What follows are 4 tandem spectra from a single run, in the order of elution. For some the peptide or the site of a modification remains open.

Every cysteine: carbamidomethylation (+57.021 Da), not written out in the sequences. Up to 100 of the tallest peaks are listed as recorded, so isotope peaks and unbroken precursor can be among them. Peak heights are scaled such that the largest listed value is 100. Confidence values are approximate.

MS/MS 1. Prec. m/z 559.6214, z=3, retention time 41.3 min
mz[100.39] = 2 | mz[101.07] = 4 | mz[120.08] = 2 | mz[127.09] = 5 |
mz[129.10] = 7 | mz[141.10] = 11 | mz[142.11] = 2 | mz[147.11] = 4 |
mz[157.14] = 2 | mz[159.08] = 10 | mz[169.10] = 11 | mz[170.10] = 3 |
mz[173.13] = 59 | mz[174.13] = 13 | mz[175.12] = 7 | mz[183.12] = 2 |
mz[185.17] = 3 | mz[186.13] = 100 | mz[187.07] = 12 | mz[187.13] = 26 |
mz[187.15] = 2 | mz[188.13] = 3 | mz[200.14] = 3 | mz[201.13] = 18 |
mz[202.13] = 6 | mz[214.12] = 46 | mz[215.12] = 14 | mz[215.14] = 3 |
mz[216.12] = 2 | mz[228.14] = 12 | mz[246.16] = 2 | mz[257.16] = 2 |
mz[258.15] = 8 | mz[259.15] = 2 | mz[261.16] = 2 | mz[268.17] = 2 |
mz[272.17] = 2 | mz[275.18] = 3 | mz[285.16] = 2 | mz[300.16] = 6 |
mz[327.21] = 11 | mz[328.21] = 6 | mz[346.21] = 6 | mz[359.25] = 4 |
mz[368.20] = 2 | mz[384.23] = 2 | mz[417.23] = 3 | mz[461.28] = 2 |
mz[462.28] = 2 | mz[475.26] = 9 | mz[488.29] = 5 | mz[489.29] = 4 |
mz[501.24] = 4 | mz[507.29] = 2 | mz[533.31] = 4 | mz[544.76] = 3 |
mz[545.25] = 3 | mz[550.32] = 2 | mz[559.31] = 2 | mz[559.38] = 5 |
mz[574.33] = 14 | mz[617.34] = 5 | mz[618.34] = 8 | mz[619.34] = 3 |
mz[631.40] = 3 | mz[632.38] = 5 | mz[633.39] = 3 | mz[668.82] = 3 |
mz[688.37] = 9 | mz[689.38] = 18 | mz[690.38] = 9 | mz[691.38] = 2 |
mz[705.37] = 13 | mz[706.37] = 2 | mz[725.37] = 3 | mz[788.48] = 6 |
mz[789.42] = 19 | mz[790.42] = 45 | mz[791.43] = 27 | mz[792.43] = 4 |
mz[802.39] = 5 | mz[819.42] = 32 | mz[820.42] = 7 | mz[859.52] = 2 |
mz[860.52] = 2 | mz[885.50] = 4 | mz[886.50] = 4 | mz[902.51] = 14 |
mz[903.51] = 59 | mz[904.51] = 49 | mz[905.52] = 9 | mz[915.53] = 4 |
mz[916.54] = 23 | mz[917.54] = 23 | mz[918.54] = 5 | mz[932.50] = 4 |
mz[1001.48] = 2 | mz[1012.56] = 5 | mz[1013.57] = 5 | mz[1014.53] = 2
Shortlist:
  INITFSPDEKN(+0.98)GGQR, doubtful, 25%
  something else, leaning, 75%
Observed mass: 1675.842 Da
Peak identities: immonium Q at 101.07, immonium F at 120.08, y1 at 175.12, a2 at 200.14, b2 at 228.14, y4 at 417.23, y9²⁺ at 501.24, y10²⁺ at 544.76, y12²⁺ at 668.82, y9 at 1001.48

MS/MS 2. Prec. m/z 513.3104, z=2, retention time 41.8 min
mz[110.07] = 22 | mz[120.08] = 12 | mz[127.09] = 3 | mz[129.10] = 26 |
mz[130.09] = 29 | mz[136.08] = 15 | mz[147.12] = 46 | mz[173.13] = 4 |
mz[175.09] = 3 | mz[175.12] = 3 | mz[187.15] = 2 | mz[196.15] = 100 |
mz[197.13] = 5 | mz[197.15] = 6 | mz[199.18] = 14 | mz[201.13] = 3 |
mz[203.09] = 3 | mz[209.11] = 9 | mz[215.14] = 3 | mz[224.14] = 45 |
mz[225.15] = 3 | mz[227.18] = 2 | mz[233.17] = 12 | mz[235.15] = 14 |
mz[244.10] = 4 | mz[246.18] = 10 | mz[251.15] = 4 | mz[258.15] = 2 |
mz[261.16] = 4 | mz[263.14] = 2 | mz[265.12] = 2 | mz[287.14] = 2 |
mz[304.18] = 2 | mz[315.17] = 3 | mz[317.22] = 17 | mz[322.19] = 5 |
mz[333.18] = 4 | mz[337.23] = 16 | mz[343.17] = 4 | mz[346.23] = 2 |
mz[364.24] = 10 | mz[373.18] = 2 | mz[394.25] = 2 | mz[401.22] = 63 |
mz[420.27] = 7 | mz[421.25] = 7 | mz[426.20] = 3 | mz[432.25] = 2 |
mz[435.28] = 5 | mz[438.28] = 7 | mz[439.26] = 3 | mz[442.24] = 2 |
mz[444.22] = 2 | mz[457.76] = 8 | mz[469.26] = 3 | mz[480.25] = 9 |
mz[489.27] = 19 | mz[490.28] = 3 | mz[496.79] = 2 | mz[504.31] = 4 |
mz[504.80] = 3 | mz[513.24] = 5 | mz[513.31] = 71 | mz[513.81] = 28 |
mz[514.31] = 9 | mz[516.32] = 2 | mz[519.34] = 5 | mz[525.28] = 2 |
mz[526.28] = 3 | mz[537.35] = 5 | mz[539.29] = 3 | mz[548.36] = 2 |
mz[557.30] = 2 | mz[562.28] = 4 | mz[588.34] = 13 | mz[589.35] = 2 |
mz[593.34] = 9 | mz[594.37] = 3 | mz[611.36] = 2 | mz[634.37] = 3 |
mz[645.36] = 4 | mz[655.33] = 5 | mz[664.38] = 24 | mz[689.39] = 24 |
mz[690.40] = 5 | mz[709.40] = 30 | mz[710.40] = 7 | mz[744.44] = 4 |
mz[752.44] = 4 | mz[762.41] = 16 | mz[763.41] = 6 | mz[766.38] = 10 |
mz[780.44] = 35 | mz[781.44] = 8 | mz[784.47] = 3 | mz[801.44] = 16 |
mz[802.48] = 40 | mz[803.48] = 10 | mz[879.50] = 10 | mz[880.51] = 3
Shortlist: no peptide assigned
Observed mass: 1024.606 Da

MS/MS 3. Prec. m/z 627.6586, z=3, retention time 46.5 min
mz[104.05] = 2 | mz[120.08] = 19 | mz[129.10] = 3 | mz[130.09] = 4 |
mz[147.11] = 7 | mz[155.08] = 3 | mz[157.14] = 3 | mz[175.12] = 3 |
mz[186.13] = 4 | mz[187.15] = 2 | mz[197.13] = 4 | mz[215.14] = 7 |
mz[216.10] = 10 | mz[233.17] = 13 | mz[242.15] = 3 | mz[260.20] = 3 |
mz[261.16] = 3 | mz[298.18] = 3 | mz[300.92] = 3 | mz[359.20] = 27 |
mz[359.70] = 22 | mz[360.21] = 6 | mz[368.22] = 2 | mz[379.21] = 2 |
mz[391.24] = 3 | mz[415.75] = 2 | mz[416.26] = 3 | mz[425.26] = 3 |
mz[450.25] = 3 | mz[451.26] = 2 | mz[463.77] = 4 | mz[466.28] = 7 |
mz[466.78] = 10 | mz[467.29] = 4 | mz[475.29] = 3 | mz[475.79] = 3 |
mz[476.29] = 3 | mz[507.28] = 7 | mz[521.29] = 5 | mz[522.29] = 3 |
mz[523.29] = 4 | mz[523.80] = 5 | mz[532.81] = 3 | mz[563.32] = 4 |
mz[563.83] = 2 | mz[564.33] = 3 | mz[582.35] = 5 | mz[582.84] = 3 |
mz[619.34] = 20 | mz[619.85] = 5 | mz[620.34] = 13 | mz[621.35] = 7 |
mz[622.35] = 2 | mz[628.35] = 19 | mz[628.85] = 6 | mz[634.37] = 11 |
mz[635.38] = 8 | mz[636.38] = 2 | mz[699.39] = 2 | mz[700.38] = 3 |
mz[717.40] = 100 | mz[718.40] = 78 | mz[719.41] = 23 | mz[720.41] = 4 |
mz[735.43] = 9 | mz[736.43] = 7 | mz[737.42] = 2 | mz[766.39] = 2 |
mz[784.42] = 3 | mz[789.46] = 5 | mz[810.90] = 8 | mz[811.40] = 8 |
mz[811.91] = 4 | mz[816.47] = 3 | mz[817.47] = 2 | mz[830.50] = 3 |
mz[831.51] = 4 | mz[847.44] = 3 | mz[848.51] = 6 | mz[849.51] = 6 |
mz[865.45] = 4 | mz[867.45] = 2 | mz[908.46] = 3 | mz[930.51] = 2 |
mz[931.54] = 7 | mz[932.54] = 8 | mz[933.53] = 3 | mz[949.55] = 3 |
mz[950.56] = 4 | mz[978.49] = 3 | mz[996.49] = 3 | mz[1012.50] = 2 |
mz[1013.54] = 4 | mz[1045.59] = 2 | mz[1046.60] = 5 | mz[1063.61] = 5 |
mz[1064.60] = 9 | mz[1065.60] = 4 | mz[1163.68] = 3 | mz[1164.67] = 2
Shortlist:
  FLSQNFHVAEQFTGQK, leaning, 75%
  something else, doubtful, 25%
Observed mass: 1879.954 Da
Peak identities: immonium F at 120.08, y1-H2O at 129.10, y1-NH3 at 130.09, y1 at 147.11, a2 at 233.17, b2 at 261.16, b13-H2O²⁺ at 766.39, y14²⁺ at 810.90, y14²⁺+i at 811.40, y14²⁺+2i at 811.91, y15²⁺ at 867.45, y8 at 908.46

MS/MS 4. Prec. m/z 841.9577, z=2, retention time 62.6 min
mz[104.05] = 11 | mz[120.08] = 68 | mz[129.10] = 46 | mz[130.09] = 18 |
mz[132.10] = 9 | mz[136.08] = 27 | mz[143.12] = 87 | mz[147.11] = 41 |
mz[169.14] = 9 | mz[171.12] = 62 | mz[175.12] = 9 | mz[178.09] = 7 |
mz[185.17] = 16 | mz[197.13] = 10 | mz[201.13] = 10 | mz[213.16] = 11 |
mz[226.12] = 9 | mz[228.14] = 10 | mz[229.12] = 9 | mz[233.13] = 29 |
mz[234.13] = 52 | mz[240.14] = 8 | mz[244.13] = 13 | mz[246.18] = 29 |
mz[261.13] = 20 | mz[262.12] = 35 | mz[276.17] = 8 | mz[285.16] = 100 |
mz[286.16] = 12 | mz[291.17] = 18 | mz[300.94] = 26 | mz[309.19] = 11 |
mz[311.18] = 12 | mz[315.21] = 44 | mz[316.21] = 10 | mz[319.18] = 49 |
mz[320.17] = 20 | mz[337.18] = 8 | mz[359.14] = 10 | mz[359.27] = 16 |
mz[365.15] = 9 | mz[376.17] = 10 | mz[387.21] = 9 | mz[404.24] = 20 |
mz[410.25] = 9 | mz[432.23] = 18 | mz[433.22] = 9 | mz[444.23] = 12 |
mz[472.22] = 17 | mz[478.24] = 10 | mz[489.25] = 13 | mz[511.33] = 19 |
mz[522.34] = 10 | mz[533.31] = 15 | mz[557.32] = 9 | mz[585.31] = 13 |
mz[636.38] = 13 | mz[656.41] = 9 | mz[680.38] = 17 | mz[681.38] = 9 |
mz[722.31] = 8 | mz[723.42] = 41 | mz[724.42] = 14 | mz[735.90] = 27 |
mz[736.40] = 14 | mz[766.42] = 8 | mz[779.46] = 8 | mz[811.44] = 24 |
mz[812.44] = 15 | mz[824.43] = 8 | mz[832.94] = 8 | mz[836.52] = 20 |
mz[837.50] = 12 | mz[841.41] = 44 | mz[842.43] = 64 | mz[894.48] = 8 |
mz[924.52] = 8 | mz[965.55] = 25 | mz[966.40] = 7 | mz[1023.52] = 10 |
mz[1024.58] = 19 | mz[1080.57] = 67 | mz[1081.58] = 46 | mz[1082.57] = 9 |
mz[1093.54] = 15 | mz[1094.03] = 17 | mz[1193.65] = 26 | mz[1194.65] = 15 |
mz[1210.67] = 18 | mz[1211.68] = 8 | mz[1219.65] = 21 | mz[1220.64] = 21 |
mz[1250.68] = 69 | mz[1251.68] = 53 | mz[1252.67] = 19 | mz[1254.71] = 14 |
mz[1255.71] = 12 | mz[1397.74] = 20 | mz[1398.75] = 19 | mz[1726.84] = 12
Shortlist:
  GINFGLDELSNYIVK at M+1, confident, 99%
Mods: none; Explained intensity: 56%; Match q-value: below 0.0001; Observed mass: 1681.901 Da (M+1 peak)
Peak identities: immonium F at 120.08, y1-H2O at 129.10, y1-NH3 at 130.09, immonium Y at 136.08, a2 at 143.12, y1 at 147.11, b2 at 171.12, internal-IV-CO at 185.17, internal-LS at 201.13, internal-IV at 213.16, internal-IN at 228.14, internal-LD at 229.12, internal-NF-CO at 234.13, y2 at 246.18, internal-NF at 262.12, b3 at 285.16, b3+i at 286.16, y3 at 359.27, internal-SNY at 365.15, a4 at 404.24, b4 at 432.23, b5-NH3 at 472.22, internal-LSNY at 478.24, b5 at 489.25, y4 at 522.34, b6-NH3 at 585.31, y5 at 636.38, y6 at 723.42, y6+i at 724.42, p-NH3²⁺ at 832.94, y8 at 965.55, y9 at 1080.57, y9+i at 1081.58, y9+2i at 1082.57, y10 at 1193.65, y10+i at 1194.65, y11 at 1250.68, y11+i at 1251.68, y12 at 1397.74, y12+i at 1398.75

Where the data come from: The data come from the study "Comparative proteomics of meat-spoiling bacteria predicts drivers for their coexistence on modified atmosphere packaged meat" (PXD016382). Cleaved with trypsin. Run on Q Exactive HF-X, fragmented with HCD.